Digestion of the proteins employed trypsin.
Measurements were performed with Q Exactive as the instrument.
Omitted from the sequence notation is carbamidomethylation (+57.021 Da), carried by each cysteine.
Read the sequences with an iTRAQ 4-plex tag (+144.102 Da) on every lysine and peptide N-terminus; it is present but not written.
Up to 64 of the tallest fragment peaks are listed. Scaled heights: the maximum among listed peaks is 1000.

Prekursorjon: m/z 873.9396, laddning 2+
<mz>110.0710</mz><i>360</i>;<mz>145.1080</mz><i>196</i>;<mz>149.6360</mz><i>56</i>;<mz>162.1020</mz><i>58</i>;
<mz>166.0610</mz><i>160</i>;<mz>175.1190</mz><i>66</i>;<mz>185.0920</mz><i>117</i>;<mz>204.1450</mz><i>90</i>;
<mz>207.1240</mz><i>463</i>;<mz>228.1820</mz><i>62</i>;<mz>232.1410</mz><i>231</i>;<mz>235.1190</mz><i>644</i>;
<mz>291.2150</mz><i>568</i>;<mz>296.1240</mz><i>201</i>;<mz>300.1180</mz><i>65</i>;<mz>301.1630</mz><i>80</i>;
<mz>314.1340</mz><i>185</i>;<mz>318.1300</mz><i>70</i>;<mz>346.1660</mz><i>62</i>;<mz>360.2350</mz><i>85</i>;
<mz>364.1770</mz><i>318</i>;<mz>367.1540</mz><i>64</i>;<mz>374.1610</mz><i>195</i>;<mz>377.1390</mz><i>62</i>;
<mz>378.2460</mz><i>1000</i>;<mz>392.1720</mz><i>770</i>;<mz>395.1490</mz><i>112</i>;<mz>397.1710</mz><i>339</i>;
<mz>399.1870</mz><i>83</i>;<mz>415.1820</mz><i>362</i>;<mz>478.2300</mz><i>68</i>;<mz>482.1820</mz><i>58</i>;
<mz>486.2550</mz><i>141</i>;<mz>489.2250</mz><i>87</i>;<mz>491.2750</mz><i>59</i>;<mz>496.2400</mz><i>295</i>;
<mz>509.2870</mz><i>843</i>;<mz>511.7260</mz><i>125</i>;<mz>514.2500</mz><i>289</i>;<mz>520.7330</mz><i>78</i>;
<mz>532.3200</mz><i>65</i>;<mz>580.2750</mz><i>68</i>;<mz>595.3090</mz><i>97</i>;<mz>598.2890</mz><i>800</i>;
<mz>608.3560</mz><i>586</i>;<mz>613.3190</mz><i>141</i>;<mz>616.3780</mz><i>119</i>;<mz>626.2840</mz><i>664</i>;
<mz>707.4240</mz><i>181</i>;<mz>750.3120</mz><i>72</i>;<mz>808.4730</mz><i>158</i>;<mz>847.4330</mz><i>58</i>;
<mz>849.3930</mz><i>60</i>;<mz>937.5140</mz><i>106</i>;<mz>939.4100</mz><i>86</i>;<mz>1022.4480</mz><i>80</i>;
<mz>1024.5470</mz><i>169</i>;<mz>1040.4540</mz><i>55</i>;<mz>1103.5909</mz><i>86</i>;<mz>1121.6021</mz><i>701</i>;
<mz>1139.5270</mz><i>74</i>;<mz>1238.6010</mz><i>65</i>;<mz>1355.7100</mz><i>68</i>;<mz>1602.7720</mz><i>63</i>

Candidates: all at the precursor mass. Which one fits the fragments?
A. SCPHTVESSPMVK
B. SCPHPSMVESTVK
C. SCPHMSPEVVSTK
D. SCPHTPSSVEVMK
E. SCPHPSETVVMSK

Candidate E: SCPHPSETVVMSK. Looking at matched b and y ions, we get 8 for A, 10 for B, 7 for C, 7 for D and 19 for E.

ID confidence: very high, 99%
Fragment annotation:
y1 291.2150
y2 378.2460
y3 509.2870
y4 608.3560
y5 707.4240
y6 808.4730
y7 937.5140
y8 1024.5470
y9 1121.6021
y11 1355.7100
b1 232.1410
b2 392.1720
b3 489.2250
b4 626.2840
b7 939.4100
b8 1040.4540
b8^2+ 520.7330
b9 1139.5270
b10 1238.6010
y2-H2O 360.2350
y3-H2O 491.2750
y9-H2O 1103.5909
b2-H2O 374.1610
b8-H2O 1022.4480
b8-H2O^2+ 511.7260
a1 204.1450
a2 364.1770
a4 598.2890
internal-PS 185.0920
internal-PH-CO 207.1240
internal-PH 235.1190
internal-PSE-H2O 296.1240
internal-SET-H2O 300.1180
internal-PSE 314.1340
internal-SET 318.1300
internal-CPH 395.1490
internal-PSET 415.1820
internal-PSETV 514.2500
internal-PSETVV 613.3190
imm(H) 110.0710
intact tag 145.1080